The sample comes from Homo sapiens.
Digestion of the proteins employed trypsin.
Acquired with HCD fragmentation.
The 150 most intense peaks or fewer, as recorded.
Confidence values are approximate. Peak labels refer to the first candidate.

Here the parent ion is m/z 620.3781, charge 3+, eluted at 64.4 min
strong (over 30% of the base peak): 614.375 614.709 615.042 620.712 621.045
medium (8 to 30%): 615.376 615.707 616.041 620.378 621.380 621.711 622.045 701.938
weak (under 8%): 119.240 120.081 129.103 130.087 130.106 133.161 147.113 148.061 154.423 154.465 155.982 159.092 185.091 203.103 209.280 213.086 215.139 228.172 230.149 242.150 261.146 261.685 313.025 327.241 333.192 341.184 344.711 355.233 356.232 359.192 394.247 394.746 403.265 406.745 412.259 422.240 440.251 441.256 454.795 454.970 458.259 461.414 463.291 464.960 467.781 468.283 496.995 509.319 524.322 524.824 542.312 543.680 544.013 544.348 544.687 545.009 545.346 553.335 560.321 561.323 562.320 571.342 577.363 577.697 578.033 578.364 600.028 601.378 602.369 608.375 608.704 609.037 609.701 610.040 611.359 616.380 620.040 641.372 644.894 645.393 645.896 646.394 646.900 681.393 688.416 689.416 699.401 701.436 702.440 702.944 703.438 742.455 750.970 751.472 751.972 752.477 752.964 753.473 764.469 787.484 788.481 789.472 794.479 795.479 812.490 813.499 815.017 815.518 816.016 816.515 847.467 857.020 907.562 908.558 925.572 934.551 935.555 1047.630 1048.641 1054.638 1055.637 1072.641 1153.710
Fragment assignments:
147.11	y1 +K
333.19	y2 +W
560.32	y5 +GAV
688.42	y6 +K
344.71	y6(2+)
787.48	y7 +V
394.25	y7(2+)
934.55	y8 +F
467.78	y8(2+)
1047.63	y9 +L
524.32	y9(2+)
644.89	y12(2+) +GAL
701.44	y13(2+) +L
750.97	y14(2+) +V
815.02	y15(2+) +K
543.68	y15(3+)
577.36	y16(3+) +T
359.19	b3 +ETK
458.26	b4 +V
571.34	b5 +L
699.40	b7 +GA
812.49	b8 +L
406.75	b8(2+)
925.57	b9 +L
463.29	b9(2+)
1072.64	b10 +F
129.10	y1-H2O
130.09	y1-NH3
742.46	y14-NH3(2+)
213.09	b2-H2O
341.18	b3-H2O
440.25	b4-H2O
553.34	b5-H2O
681.39	b7-H2O
794.48	b8-H2O
907.56	b9-H2O
1054.64	b10-H2O
1153.71	b11-H2O
203.10	a2
614.38	precursor-H2O(3+)
614.71	precursor-NH3(3+)
620.38	precursor(3+)
228.17	int(KV)
230.15	int(TK)
242.15	int(LGA)
355.23	int(LGAL)
356.23	int(VKGA)
120.08	imm F
159.09	imm W
130.11	y1-H2O 13C
394.75	y7(2+) 13C
441.26	b4-H2O 13C
468.28	y8(2+) 13C
524.82	y9(2+) 13C
544.01	y15(3+) 13C
544.35	y15(3+) 13C2
544.69	y15(3+) 13C3
561.32	y5 13C
615.04	precursor-NH3(3+) 13C
615.38	precursor-NH3(3+) 13C2
615.71	precursor-NH3(3+) 13C3
645.39	y12(2+) 13C
645.90	y12(2+) 13C2
646.39	y12(2+) 13C3
689.42	y6 13C
701.94	y13(2+) 13C
702.44	y13(2+) 13C2
702.94	y13(2+) 13C3
751.47	y14(2+) 13C
751.97	y14(2+) 13C2
752.48	y14(2+) 13C3
788.48	y7 13C
795.48	b8-H2O 13C
813.50	b8 13C
815.52	y15(2+) 13C
816.02	y15(2+) 13C2
816.52	y15(2+) 13C3
908.56	b9-H2O 13C
935.56	y8 13C
1048.64	y9 13C
1055.64	b10-H2O 13C
Rank 1: ETKVLGALLFVKGAVWK
ID confidence: near certain, 99%
Mods: none; Chemical formula: C90H147N21O21; Theoretical neutral mass: 1858.1080 Da; Species: Homo sapiens; Observed mass: 1858.112 Da